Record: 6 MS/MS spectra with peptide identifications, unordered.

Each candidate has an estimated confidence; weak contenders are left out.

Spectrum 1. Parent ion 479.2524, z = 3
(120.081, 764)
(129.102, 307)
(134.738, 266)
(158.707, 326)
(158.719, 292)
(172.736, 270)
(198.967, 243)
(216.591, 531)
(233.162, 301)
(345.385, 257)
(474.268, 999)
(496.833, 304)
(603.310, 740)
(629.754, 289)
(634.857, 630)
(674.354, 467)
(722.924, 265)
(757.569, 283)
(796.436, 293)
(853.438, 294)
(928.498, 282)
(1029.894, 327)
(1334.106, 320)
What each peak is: 474.27 y4; 603.31 y5 +E; 674.35 y6 +A; 233.16 a2; 120.08 Imm-F
Top hit: FLSELTAAEGLER
Confidence in the match: 90%
Calculated monoisotopic mass: 1434.7355 Da | Precursor error: -0.1 ppm | Share of listed intensity explained: 36% | Protein match: 2-oxoglutarate dehydrogenase E1 component (sucA, P0AFG5) | Position in protein: 203-215 | Measured neutral mass: 1434.735 Da

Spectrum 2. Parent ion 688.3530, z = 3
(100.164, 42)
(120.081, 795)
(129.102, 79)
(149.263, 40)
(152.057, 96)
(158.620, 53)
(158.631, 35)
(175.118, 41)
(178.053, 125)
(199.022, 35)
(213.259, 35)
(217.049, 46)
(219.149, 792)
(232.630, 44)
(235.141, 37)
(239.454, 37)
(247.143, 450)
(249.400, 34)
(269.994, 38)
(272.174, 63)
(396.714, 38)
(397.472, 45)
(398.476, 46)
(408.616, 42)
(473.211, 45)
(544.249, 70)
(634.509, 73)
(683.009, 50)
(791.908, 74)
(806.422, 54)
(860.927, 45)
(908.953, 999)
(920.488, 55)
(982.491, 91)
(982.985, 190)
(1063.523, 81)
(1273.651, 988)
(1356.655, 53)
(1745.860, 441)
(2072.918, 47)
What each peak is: 175.12 y1 +R; 1063.52 y10; 1273.65 y12 +PI; 791.91 y15++ +ATH; 1745.86 y16 +Y; 908.95 y17++ +A; 982.49 y18++ +F; 247.14 b2 +VF; 219.15 a2; 473.21 internal YATH; 120.08 Imm-F; 982.99 y18++ M+1
Top hit: VFAYATHPIFSGNAANNLR
Confidence in the match: 90%
Calculated monoisotopic mass: 2062.0385 Da | Precursor error: -0.6 ppm | Share of listed intensity explained: 77% | Protein match: Ribose-phosphate pyrophosphokinase (prs, P0A719) | Position in protein: 244-262 | Measured neutral mass: 2062.037 Da

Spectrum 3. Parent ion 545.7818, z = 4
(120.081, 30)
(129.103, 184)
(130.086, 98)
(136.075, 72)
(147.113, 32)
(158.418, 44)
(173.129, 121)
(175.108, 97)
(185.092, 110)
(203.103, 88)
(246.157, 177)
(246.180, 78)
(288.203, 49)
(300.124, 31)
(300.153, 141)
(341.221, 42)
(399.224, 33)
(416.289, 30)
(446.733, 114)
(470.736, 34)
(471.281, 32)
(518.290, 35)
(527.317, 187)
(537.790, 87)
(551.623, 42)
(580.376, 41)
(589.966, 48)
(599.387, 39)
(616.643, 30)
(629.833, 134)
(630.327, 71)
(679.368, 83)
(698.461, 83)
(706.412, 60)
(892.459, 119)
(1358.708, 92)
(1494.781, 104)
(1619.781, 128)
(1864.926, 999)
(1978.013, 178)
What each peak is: 246.16 y2 +AR; 629.83 y12++; 679.37 y13++ +V; 1494.78 y14 +H; 551.62 y16+++ +SA; 589.97 y17+++ +D; 1864.93 y18 +P; 1978.01 y19 +L; 203.10 b2 +TT; 185.09 b2-H2O; 175.11 a2; 399.22 internal STIP
Top hit: TTLPDSAHVASASTIPNRDAR
Confidence in the match: 90%
Calculated monoisotopic mass: 2179.0982 Da | Precursor error: -0.0 ppm | Share of listed intensity explained: 50% | Protein match: Uncharacterized lipoprotein YbjP (ybjP, P75818) | Position in protein: 97-117 | Measured neutral mass: 2179.098 Da

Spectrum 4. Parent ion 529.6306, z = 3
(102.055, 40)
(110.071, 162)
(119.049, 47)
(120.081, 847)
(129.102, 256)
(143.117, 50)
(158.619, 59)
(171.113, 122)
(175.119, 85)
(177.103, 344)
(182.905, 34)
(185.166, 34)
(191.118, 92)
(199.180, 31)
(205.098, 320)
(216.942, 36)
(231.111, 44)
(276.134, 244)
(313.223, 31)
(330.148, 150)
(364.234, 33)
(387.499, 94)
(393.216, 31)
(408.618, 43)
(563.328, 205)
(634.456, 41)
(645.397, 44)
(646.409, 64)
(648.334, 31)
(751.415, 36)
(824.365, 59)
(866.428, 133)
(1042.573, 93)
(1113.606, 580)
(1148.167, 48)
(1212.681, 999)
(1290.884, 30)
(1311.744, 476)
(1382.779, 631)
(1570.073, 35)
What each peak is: 175.12 y1 +R; 1042.57 y9; 1113.61 y10 +A; 1212.68 y11 +V; 1311.74 y12 +V; 1382.78 y13 +A; 205.10 b2 +GF; 276.13 b3 +A; 177.10 a2; 143.12 internal AV-CO; 171.11 internal AV; 102.06 Imm-E; 120.08 Imm-F
Top hit: GFAVVAGEVRNLAQR
Confidence in the match: 90%
Calculated monoisotopic mass: 1585.8689 Da | Precursor error: +0.7 ppm | Share of listed intensity explained: 72% | Protein match: Methyl-accepting chemotaxis protein I (tsr, P02942) | Position in protein: 395-409 | Measured neutral mass: 1585.870 Da

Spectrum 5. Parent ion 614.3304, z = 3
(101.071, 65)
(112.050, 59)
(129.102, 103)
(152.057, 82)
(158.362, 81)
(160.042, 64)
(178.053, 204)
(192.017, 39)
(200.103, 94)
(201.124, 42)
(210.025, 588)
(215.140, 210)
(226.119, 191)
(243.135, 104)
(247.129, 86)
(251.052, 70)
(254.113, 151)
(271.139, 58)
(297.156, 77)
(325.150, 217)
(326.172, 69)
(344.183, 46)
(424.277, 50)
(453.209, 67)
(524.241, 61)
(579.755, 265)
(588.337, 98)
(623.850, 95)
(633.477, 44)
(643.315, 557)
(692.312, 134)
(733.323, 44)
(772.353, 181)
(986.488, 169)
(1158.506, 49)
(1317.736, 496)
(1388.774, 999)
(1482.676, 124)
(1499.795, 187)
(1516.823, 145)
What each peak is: 588.34 y11++; 623.85 y12++ +A; 1317.74 y13 +A; 1388.77 y14 +A; 1516.82 y15 +Q; 254.11 b3 +(-17.03)-QAA; 325.15 b4 +A; 453.21 b5 +Q; 524.24 b6 +A; 129.10 y1-H2O; 1499.80 y15-NH3; 226.12 a3; 297.16 a4; 200.10 internal AQ; 201.12 internal SL; 215.14 internal TL; 271.14 internal AAQ; 101.07 Imm-Q
Top hit: (-17.03)-QAAAQAAAGDSLDKATLKK
Confidence in the match: 90%
Calculated monoisotopic mass: 1839.9690 Da | Precursor error: +0.2 ppm | Share of listed intensity explained: 52% | Protein match: Signal peptidase I (lepB, P00803) | Position in protein: 35-53 | Measured neutral mass: 1839.969 Da

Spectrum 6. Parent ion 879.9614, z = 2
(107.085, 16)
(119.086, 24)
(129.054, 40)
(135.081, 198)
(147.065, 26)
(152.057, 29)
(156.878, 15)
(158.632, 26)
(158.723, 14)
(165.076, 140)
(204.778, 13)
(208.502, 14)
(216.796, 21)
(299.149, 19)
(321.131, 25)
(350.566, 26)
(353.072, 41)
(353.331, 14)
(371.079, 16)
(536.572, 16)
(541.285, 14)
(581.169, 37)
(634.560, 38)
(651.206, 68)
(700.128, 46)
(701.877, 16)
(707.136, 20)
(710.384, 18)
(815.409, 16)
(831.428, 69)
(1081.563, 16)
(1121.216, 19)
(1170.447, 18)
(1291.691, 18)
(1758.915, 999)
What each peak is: 831.43 y9; 1081.56 y11 +HL; 541.29 y11++; 1291.69 y13 +PL; 710.38 y14++ +Q; 815.41 b7; 701.88 y14-NH3++
Top hit: (-17.03)-QIDQPLHLGITEAGGAR
Confidence in the match: 90%
Calculated monoisotopic mass: 1757.9060 Da | Precursor error: +1.3 ppm | Share of listed intensity explained: 8% | Protein match: 4-hydroxy-3-methylbut-2-en-1-yl diphosphate synthase (flavodoxin) (ispG, P62622) | Position in protein: 198-214 | Measured neutral mass: 1757.908 Da

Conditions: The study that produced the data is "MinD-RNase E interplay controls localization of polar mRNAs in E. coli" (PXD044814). Biological source: Escherichia coli. Proteins were digested with trypsin. Measurements were performed with Q Exactive Plus as the instrument. Multiply charged fragments may be listed at their singly charged m/z, since the data were charge-deconvoluted.